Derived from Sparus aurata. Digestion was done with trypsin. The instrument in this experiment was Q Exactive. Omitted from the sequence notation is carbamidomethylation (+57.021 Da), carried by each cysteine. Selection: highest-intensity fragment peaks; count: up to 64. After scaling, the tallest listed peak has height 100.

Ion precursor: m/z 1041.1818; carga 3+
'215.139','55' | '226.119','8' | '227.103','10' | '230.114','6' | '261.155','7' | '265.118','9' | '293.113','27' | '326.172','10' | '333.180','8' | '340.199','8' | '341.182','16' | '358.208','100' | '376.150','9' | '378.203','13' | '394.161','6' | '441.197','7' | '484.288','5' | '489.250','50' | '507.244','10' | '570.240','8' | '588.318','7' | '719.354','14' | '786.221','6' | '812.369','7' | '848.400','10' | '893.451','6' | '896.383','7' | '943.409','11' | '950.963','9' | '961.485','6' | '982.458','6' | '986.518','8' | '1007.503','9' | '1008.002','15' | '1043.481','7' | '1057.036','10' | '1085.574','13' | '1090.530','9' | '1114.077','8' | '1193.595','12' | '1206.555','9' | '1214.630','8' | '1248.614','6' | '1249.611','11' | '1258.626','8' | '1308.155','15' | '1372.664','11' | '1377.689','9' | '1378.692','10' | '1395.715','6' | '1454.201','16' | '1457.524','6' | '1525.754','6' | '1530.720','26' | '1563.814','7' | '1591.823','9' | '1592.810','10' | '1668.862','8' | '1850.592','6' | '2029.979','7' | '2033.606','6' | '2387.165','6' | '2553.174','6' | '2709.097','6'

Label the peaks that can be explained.
261.155	y2
358.208	y3
489.250	y4
588.318	y5
719.354	y6
848.400	y7
961.485	y8
1090.530	y9
1530.720	y13
893.451	y15 2+
950.963	y16 2+
1007.503	y17 2+
1057.036	y18 2+
1193.595	y20 2+
1308.155	y22 2+
1372.664	y23 2+
1454.201	y24 2+
215.139	b2
378.203	b3
507.244	b4
896.383	b7
1591.823	b13
340.199	y3-H2O
341.182	y3-NH3
1248.614	y21-H2O 2+
1008.002	b17-NH3 2+
1563.814	a13
227.103	PE internal
230.114	TQ internal
265.118	YE-CO internal
293.113	YE internal
326.172	VPE internal
376.150	YET-H2O internal
394.161	YET internal
441.197	PEVD internal
484.288	VLDR internal
570.240	PEVDE internal

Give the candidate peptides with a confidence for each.
TLYETQCLVLDRVPEVDEIEMVMPNK
Confidence: firm, 99%